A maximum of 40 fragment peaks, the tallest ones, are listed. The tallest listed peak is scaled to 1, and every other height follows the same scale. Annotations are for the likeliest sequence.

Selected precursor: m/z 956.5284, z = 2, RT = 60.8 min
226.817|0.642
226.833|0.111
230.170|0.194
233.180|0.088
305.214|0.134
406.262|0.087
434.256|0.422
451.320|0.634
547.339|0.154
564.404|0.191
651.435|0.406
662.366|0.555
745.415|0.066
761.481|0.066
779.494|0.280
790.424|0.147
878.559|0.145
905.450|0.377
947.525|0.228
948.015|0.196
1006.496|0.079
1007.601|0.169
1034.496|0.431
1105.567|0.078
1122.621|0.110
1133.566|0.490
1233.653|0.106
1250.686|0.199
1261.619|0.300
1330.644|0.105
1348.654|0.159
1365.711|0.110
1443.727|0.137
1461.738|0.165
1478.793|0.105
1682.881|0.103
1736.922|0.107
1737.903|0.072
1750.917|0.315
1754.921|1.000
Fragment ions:
m/z 451.320: y1+ +K(+304.21)
m/z 564.404: y2+ +L
m/z 651.435: y3+ +S
m/z 779.494: y4+ +Q
m/z 878.559: y5+ +V
m/z 1007.601: y6+ +E
m/z 1122.621: y7+ +D
m/z 1250.686: y8+ +Q
m/z 1365.711: y9+ +D
m/z 1478.793: y10+ +L
m/z 434.256: b1+ +(+304.21)-E
m/z 547.339: b2+ +L
m/z 662.366: b3+ +D
m/z 790.424: b4+ +Q
m/z 905.450: b5+ +D
m/z 1034.496: b6+ +E
m/z 1133.566: b7+ +V
m/z 1261.619: b8+ +Q
m/z 1348.654: b9+ +S
m/z 1461.738: b10+ +L
m/z 761.481: y4-H2O+
m/z 1233.653: y8-NH3+
m/z 1330.644: b9-H2O+
m/z 1443.727: b10-H2O+
m/z 406.262: a1+
m/z 1006.496: a6+
m/z 1105.567: a7+
m/z 947.525: parent-H2O++
m/z 948.015: parent-NH3++
m/z 305.214: whole tag
Suggested sequence: (+304.21)-ELDQDEVQSLK(+304.21)
Probability: 0.99
Alternatives: none
Molecular formula: C70[13C]14H140N16[15N]4O29; Calculated mass: 1911.0446 Da; Mass error: -1.2 ppm; Explained intensity: 71%; Source protein: Bdellovibrio beta-sandwich domain-containing protein (Bd1859, Q6MLZ4); Organism: Bdellovibrio bacteriovorus; Observed mass: 1911.042 Da; Order taken from the database: none

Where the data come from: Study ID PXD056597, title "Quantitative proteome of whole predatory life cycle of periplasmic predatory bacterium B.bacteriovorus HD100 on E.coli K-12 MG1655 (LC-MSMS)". Sample from Bdellovibrio bacteriovorus HD100. The sample: strain: HD100 and K-12 MG1655; material: cell pellet; genotype: wild type; medium: Ca/HEPES buffer. For digestion, trypsin was used. Mass spectrometer: Orbitrap Fusion Lumos.